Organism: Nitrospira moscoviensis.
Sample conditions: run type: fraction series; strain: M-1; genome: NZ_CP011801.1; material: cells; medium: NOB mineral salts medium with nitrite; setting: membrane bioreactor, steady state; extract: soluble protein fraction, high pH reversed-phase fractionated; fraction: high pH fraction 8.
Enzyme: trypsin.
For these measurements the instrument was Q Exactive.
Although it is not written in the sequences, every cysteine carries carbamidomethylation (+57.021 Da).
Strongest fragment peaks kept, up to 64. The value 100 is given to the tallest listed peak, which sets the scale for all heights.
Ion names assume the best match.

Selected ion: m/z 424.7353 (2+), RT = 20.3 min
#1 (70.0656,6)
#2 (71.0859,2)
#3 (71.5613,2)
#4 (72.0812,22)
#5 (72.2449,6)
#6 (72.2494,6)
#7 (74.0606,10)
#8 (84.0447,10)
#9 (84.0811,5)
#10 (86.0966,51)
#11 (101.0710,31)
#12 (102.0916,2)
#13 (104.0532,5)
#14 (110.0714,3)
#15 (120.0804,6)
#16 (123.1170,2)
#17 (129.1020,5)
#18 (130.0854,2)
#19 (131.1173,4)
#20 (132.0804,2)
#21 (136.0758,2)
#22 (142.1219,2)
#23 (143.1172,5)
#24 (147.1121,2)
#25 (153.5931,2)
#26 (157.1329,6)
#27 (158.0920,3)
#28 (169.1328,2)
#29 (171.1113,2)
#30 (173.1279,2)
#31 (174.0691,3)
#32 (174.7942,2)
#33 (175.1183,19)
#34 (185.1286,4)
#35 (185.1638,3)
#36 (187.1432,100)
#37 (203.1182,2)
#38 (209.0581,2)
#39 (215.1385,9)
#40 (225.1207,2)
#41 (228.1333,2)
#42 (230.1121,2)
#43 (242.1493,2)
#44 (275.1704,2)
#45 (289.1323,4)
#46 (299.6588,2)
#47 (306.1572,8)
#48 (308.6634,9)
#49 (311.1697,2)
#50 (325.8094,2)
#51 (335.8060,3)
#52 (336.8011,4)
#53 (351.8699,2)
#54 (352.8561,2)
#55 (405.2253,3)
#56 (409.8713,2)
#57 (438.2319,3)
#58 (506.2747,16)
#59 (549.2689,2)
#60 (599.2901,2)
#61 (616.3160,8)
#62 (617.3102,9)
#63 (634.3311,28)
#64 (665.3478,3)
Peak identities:
mz,ion
175.1183,y1
306.1572,y2
405.2253,y3
506.2747,y4
634.3311,y5
215.1385,b2
158.0920,y1-NH3
289.1323,y2-NH3
616.3160,y5-H2O
617.3102,y5-NH3
308.6634,y5-H2O²⁺
74.0606,a1
187.1432,a2
230.1121,internal QT
242.1493,internal LQ
72.0812,immonium V
84.0447,immonium Q-NH3
86.0966,immonium L/I
101.0710,immonium Q
104.0532,immonium M
Plausible peptides: {"TLQTVMR": "99%"}
Modifications: none; Calculated mass: 847.4586 Da; Intensity explained: 73%; Cleavages seen: 5 of 6; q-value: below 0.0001; Protein: histidine kinase (NITMOv2_1387, A0A0K2GAB1); Residues: 329-335; Neutral mass: 847.456 Da; Stretches of unproven order: T1-L2